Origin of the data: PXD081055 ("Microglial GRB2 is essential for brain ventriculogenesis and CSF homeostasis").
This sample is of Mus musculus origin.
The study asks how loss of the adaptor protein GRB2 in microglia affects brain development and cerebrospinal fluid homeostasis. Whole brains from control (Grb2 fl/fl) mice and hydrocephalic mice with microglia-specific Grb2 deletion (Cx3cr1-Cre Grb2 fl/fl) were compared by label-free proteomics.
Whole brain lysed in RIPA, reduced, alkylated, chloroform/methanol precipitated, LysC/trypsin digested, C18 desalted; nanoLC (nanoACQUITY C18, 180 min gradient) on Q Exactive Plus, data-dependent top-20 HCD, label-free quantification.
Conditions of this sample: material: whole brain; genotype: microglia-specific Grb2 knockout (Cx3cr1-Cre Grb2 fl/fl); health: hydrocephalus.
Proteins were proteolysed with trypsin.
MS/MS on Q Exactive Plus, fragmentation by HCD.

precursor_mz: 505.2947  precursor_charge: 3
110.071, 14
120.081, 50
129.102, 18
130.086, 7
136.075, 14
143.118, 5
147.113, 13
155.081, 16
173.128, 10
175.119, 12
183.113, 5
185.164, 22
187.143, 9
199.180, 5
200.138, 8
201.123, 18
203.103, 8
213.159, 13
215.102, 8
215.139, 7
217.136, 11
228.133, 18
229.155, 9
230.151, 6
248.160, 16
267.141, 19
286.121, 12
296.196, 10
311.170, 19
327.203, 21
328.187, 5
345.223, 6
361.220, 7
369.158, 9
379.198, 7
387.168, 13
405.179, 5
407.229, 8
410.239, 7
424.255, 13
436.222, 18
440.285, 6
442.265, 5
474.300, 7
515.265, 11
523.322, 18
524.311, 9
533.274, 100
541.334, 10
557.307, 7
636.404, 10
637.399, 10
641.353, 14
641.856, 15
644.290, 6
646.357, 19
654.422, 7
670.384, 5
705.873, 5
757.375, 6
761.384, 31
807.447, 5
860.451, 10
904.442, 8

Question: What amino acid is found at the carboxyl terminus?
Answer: Lysine, i.e. K.

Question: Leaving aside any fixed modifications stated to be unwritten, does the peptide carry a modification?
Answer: No modifications to list.

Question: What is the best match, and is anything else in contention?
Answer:
#1 VLNLTLVDLPGMTK | almost certain

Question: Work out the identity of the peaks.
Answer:
| m/z | ion |
|---|---|
| 129.102 | y1-H2O+ |
| 130.086 | y1-NH3+ |
| 147.113 | y1+ |
| 155.081 | internal-PG |
| 185.164 | a2+ |
| 187.143 | internal-LT-CO |
| 200.138 | internal-LN-CO |
| 213.159 | b2+ |
| 215.102 | internal-VD |
| 215.139 | internal-LT |
| 228.133 | internal-LN |
| 230.151 | y2-H2O+ |
| 248.160 | y2+ |
| 267.141 | y5++ |
| 286.121 | internal-PGM |
| 327.203 | b3+ |
| 328.187 | internal-LVD |
| 379.198 | y3+ |
| 387.168 | internal-PGMT |
| 436.222 | y4+ |
| 440.285 | b4+ |
| 442.265 | internal-LNLT |
| 515.265 | y5-H2O+ |
| 523.322 | b5-H2O+ |
| 524.311 | b5-NH3+ |
| 533.274 | y5+ |
| 541.334 | b5+ |
| 636.404 | b6-H2O+ |
| 646.357 | y6+ |
| 654.422 | b6+ |
| 761.384 | y7+ |
| 860.451 | y8+ |

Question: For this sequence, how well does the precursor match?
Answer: Computed m/z 505.2935, giving +2.5 ppm error.

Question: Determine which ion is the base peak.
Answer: That's y5+ at m/z 533.274, in other words the last 5 residues (PGMTK), charge 1+.

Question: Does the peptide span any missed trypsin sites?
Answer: There are none.

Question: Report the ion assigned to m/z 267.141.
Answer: The m/z 267.141 peak is y5++, meaning the last 5 residues (PGMTK), charge 2+.